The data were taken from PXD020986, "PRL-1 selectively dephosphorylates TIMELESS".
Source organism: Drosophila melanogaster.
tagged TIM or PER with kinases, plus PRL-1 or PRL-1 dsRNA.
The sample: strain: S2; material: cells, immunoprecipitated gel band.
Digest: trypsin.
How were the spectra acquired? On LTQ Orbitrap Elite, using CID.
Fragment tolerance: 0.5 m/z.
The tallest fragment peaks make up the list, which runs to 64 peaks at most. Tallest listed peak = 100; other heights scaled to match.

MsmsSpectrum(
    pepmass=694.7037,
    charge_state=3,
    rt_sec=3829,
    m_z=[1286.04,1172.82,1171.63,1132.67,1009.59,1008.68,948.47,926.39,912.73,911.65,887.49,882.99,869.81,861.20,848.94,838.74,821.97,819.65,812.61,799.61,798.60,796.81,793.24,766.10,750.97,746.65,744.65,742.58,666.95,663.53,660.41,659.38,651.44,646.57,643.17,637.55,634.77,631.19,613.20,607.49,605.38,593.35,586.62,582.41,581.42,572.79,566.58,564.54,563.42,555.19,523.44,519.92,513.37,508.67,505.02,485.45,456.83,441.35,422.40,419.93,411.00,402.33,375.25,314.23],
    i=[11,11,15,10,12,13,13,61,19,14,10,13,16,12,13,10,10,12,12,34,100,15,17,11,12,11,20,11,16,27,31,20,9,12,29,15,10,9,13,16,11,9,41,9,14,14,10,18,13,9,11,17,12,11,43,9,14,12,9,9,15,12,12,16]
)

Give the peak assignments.
419.93 -> b9²⁺ | 441.35 -> y4-NH3 | 505.02 -> b11²⁺ | 563.42 -> b6-H2O | 566.58 -> y10²⁺ | 581.42 -> b6 | 586.62 -> b12²⁺ | 643.17 -> b13²⁺ | 746.65 -> b15-H2O²⁺ | 798.60 -> y7 | 799.61 -> y7 13C | 869.81 -> b17²⁺ | 911.65 -> y8 | 926.39 -> b18²⁺ | 1008.68 -> b11 | 1171.63 -> b12 | 1172.82 -> b12 13C

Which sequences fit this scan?
#1 HVDSAAVSALGYLPQDLIGR (99%)